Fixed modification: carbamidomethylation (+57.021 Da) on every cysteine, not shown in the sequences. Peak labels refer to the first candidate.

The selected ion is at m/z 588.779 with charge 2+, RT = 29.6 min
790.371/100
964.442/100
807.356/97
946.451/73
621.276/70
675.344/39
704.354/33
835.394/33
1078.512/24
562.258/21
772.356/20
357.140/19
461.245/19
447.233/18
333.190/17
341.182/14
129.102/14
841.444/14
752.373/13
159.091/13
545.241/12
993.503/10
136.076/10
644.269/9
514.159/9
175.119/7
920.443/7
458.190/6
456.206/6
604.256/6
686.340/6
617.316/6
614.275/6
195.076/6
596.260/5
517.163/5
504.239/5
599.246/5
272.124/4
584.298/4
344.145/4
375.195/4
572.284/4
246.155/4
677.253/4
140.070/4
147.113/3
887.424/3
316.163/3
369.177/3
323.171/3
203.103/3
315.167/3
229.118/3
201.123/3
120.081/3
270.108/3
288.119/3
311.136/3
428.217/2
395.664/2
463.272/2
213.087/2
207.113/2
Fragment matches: y1-H2O = 129.10 | y1 = 147.11 | W immonium = 159.09 | a2 = 203.10 | b2-H2O = 213.09 | b3-H2O = 270.11 | int. GVD = 272.12 | b3 = 288.12 | y2-NH3 = 316.16 | y2 = 333.19 | int. DLD = 344.15 | b4-H2O = 369.18 | y3 = 447.23 | int. DLDN = 458.19 | y4-NH3 = 545.24 | y4 = 562.26 | y5 = 675.34 | y6-H2O = 772.36 | y6 = 790.37 | y8 = 946.45
Likeliest peptide: ETGVDLDNWK
Certainty: very strong
Modified residues: none | Bond coverage: 8 of 9 | Order not fixed by the main ion series: E1-T2

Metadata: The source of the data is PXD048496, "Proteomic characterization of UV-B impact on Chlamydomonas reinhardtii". Species of origin: Chlamydomonas reinhardtii. Sample details: material: cells, membrane-enriched pellet; treatment: UV-B; time: 16 h; medium: High Salt Medium. The peptides result from digestion with trypsin. Acquired on Q Exactive HF.